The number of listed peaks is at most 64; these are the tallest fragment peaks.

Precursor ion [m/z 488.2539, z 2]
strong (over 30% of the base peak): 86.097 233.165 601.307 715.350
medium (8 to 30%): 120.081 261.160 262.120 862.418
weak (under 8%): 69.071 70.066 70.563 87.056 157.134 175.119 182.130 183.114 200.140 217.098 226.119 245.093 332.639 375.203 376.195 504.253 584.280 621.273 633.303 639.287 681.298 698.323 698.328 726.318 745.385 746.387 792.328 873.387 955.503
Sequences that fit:
1) IFNPQSNR: 0.99
Explained intensity: 89%
Cleavages seen: 6 of 7
Residues whose order the peaks leave open: S6-N7
Fragment matches: [(70.066, "imm(P)"), (86.097, "imm(L/I)"), (87.056, "imm(N)"), (120.081, "imm(F)"), (175.119, "y1"), (226.119, "int(PQ)"), (233.165, "a2"), (261.160, "b2"), (262.120, "int(FN)"), (375.203, "b3"), (376.195, "y3"), (504.253, "y4"), (584.280, "y5-NH3"), (601.307, "y5"), (698.323, "y6-NH3"), (715.350, "y6"), (862.418, "y7")]

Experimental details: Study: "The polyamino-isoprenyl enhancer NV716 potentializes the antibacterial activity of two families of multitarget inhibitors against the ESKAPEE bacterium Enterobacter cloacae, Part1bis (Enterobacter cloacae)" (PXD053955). The origin of the sample is Enterobacter cloacae. Recorded for this sample: strain: ATCC 23355; material: cell lysate; extract: streptavidin enrichment of click-labelled proteins. Cleavage enzyme: trypsin. The measurements were made on Q Exactive Plus. The peak lists were processed by MaxQuant, which moves fragments of known charge to their 1+ m/z.